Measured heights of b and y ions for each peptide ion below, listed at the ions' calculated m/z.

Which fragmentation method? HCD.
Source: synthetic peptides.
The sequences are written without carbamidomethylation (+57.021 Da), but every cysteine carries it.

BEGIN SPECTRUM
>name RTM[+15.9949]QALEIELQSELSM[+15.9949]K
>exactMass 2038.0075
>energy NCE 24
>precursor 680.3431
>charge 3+
# MZ	rel. int. [%]	ion
147.1128	9.00	y1
267.1287	3.00	b4^2
294.1482	10.00	y2
302.6472	18.99	b5^2
359.1892	16.00	b6^2
381.1802	50.00	y3
405.1915	2.00	b3
419.7024	11.00	y7^2
423.7105	41.99	b7^2
476.2444	26.00	y8^2
480.2526	52.00	b8^2
494.2643	24.00	y4
533.2501	5.00	b4
540.7657	6.00	y9^2
544.7739	100.00	b9^2
597.3077	13.00	y10^2
601.3159	34.01	b10^2
604.2872	22.00	b5
623.3069	23.00	y5
661.8290	2.00	y11^2
665.3452	17.00	b11^2
708.8612	20.00	b12^2
710.3389	98.00	y6
717.3712	34.01	b6
718.3711	9.00	y12^2
773.3825	9.00	b13^2
829.9246	8.00	b14^2
838.3975	72.02	y7
846.4138	96.00	b7
873.4406	3.00	b15^2
951.4816	48.00	y8
959.4979	36.01	b8
1080.5242	28.00	y9
1088.5405	60.99	b9
1193.6083	8.00	y10
1201.6245	14.00	b10
1322.6508	4.00	y11
1329.6831	2.00	b11
END SPECTRUM

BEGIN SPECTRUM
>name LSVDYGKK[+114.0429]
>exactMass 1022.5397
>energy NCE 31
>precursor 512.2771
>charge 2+
# MZ	rel. int. [%]	ion
201.1234	46.00	b2
261.1557	18.01	y1
389.2507	20.00	y2
412.2191	4.00	y6^2
415.2187	8.00	b4
446.2722	49.00	y3
609.3355	71.00	y4
724.3624	100.00	y5
823.4308	52.98	y6
910.4629	60.01	y7
END SPECTRUM

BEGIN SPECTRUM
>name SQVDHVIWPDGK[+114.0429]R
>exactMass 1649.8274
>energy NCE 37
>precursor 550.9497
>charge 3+
# MZ	rel. int. [%]	ion
175.1190	21.00	y1
216.0979	14.00	b2
284.1297	3.00	b5^2
315.1663	10.00	b3
343.6826	18.99	y5^2
417.2568	4.00	y2
474.2783	62.99	y3
567.2521	34.01	b5
589.3052	37.99	y4
666.3206	48.00	b6
686.3580	100.00	y5
779.4046	30.00	b7
872.4373	17.00	y6
965.4839	2.00	b8
985.5214	12.00	y7
1084.5898	4.00	y8
END SPECTRUM

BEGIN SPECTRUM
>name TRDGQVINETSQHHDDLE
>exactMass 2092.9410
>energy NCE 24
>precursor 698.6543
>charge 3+
# MZ	rel. int. [%]	ion
148.0604	35.01	y1
258.1561	5.00	b2
261.1445	25.00	y2
279.6352	2.50	b5^2
329.1694	15.00	b6^2
373.1830	5.00	b3
376.1714	2.50	y3
383.1617	2.50	y6^2
385.7114	12.50	b7^2
442.7329	12.50	b8^2
490.7070	12.50	y8^2
491.1984	2.50	y4
507.2542	30.01	b9^2
541.2309	22.51	y9^2
557.7780	12.50	b10^2
558.2631	37.52	b5
605.7522	10.00	y10^2
628.2573	12.50	y5
657.3315	100.00	b6
662.7736	32.51	y11^2
665.3233	5.00	b12^2
719.3157	17.51	y12^2
733.8528	10.00	b13^2
765.3162	17.51	y6
770.4155	42.52	b7
802.3822	12.50	b14^2
859.8957	20.01	b15^2
884.4584	15.00	b8
893.3748	5.00	y7
917.4092	62.52	b16^2
918.9034	5.00	y16^2
973.9512	32.51	b17^2
980.4068	25.00	y8
1013.5010	17.51	b9
1081.4545	25.00	y9
1114.5487	5.00	b10
1210.4971	10.00	y10
1324.5400	27.50	y11
END SPECTRUM

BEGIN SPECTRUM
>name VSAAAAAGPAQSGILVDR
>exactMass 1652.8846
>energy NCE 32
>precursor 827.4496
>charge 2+
# MZ	rel. int. [%]	ion
175.1190	18.01	y1
187.1077	3.00	b2
258.1448	13.00	b3
290.1459	10.00	y2
329.1819	12.00	b4
389.2143	6.00	y3
400.2191	13.00	b5
471.2562	14.00	b6
502.2984	12.00	y4
528.2958	9.00	y10^2
542.2933	5.00	b7
556.8066	5.00	y11^2
592.3251	2.00	y12^2
599.3148	3.00	b8
615.3824	2.00	y5
672.4039	9.00	y6
759.4359	17.00	y7
887.4945	8.00	y8
958.5316	4.00	y9
1055.5844	64.01	y10
1112.6058	100.00	y11
1183.6429	60.99	y12
1254.6801	37.01	y13
1325.7172	17.00	y14
1396.7543	3.00	y15
END SPECTRUM

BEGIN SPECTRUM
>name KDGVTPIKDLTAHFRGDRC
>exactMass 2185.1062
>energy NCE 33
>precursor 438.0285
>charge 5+
# MZ	rel. int. [%]	ion
179.0485	13.75	y1
244.1292	43.77	b2
301.1506	10.00	b3
316.4803	28.75	y7^3
332.1532	2.50	y5^2
335.1496	20.01	y2
340.1594	7.50	y8^3
356.2054	3.75	b7^2
373.8419	5.00	y9^3
400.2191	37.52	b4
405.6874	37.52	y6^2
411.5366	2.50	y10^3
449.8789	2.50	y11^3
474.2169	62.52	y7^2
477.7664	5.00	b9^2
492.5772	40.02	y12^3
501.2667	22.51	b5
507.1980	6.25	y4
509.7354	60.01	y8^2
530.2719	10.00	y13^3
560.2593	58.76	y9^2
562.6229	41.27	y14^3
596.3054	18.76	y15^3
598.3195	2.50	b6
616.8013	55.01	y10^2
674.3148	100.00	y11^2
711.4036	3.75	b7
738.3622	77.53	y12^2
794.9043	20.01	y13^2
843.4307	2.50	y14^2
END SPECTRUM

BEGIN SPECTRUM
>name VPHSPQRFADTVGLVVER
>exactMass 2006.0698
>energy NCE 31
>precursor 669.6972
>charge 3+
# MZ	rel. int. [%]	ion
175.1190	11.11	y1
197.1284	9.88	b2
334.1874	11.11	b3
403.2299	3.70	y3
421.2194	6.17	b4
502.2984	7.41	y4
568.2858	4.94	b10^2
615.3824	3.70	y5
618.8096	14.81	b11^2
646.3307	3.70	b6
672.4039	24.68	y6
696.8546	1.23	b13^2
753.3966	2.47	b14^2
771.4723	4.94	y7
793.9361	100.00	y14^2
802.9308	3.70	b15^2
837.4521	98.73	y15^2
872.5200	18.52	y8
905.9816	61.72	y16^2
954.5079	12.34	y17^2
987.5469	1.23	y9
END SPECTRUM

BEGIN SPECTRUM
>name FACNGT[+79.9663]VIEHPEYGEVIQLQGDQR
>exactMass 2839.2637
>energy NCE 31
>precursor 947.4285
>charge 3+
# MZ	rel. int. [%]	ion
175.1190	11.00	y1
219.1128	29.00	b2
303.1775	89.01	y2
379.1435	30.00	b3
475.2259	36.01	y4
603.2845	41.99	y5
716.3686	79.98	y6
816.4048	30.00	y14^2
844.4272	100.00	y7
884.9343	22.00	y15^2
892.8529	18.01	b15^2
957.5112	64.99	y8
1005.9976	56.01	y17^2
1055.5319	35.01	y18^2
1056.5796	18.01	y9
1242.6437	20.00	y11
1405.7070	24.00	y12
END SPECTRUM

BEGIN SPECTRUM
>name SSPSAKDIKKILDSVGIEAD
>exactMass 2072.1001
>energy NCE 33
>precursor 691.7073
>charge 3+
# MZ	rel. int. [%]	ion
134.0448	81.98	y1
175.0713	24.00	b2
205.0819	89.99	y2
334.1245	13.00	y3
359.1561	9.00	b4
430.1932	4.00	b5
447.2086	2.00	y4
558.2882	2.00	b6
578.3402	3.00	b11^2
634.8823	6.00	b12^2
673.3151	14.00	b7
692.3958	10.00	b13^2
700.9034	2.00	y13^2
735.9117	8.00	b14^2
758.4169	2.00	y14^2
785.4460	21.00	b15^2
786.3992	13.00	b8
813.9567	100.00	b16^2
870.4987	58.01	b17^2
914.4942	5.00	b9
935.0200	47.00	b18^2
950.0253	4.00	y18^2
970.5386	5.00	b19^2
1042.5891	2.00	b10
1155.6732	3.00	b11
1268.7573	4.00	b12
END SPECTRUM

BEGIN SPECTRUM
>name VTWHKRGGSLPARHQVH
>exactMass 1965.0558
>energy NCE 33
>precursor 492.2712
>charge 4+
# MZ	rel. int. [%]	ion
156.0768	100.00	y1
201.1234	7.00	b2
255.1452	5.00	y2
422.7305	5.00	y7^2
433.2432	2.00	b7^2
438.9095	2.00	y12^3
461.7539	2.00	b8^2
481.6078	5.00	y13^3
505.2700	2.00	b9^2
527.2941	22.00	y14^3
528.6271	2.00	b14^3
561.8120	1.00	b10^2
571.3132	8.00	b15^3
579.8100	2.00	y11^2
589.3205	31.01	y15^3
604.3361	3.00	b16^3
623.0031	28.00	y16^3
652.3566	2.00	b5
721.9080	3.00	y13^2
790.4374	6.00	y14^2
792.4370	7.00	b14^2
844.4537	4.00	y7
856.4662	7.00	b15^2
END SPECTRUM

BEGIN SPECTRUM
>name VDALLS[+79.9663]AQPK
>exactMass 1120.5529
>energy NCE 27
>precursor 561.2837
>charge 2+
# MZ	rel. int. [%]	ion
147.1128	15.00	y1
215.1026	77.00	b2
244.1656	42.99	y2
286.1397	100.00	b3
362.1755	7.00	y6^2
372.2242	9.00	y3
399.2238	20.00	b4
418.7175	9.00	y7^2
443.2613	11.00	y4
454.2361	9.00	y8^2
511.7495	7.00	y9^2
610.2596	47.00	y5
723.3437	46.00	y6
836.4277	29.00	y7
878.4019	3.00	b8
907.4648	48.00	y8
1022.4918	31.01	y9
END SPECTRUM

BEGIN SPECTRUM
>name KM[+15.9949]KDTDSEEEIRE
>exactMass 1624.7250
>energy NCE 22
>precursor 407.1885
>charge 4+
# MZ	rel. int. [%]	ion
148.0604	7.00	y1
209.1264	6.00	y3^2
276.1376	2.00	b2
304.1616	62.01	y2
310.6573	1.00	b5^2
368.1707	14.00	b6^2
411.6867	26.00	b7^2
417.2456	100.00	y3
476.2080	60.01	b8^2
493.5646	4.00	b12^3
540.7293	56.98	b9^2
546.2882	49.00	y4
605.2506	18.01	b10^2
620.3073	2.00	b5
675.3308	8.00	y5
735.3342	4.00	b6
END SPECTRUM